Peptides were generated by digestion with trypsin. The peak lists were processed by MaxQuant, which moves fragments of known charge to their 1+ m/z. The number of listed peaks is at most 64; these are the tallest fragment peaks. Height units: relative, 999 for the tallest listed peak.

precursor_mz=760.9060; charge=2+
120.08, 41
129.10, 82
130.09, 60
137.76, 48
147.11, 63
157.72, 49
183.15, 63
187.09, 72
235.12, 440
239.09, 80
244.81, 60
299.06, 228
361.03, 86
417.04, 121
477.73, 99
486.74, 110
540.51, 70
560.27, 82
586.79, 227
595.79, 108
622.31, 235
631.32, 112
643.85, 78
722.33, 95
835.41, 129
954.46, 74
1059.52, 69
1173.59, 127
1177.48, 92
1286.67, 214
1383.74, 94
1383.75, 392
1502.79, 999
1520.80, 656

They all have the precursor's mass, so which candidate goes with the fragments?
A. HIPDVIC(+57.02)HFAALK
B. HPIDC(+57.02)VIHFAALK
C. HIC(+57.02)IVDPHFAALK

B
Matched b and y ions by option: 8 for A, 12 for B and 7 for C.

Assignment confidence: 99%
Fragment ions:
mz,ion
147.11,y1
1173.59,y10
1286.67,y11
643.85,y11(2+)
1383.75,y12
235.12,b2
722.33,b6
835.41,b7
486.74,b8(2+)
560.27,b9(2+)
595.79,b10(2+)
631.32,b11(2+)
129.10,y1-H2O
130.09,y1-NH3
954.46,b8-H2O
477.73,b8-H2O(2+)
586.79,b10-H2O(2+)
622.31,b11-H2O(2+)
1520.80,precursor
120.08,F immonium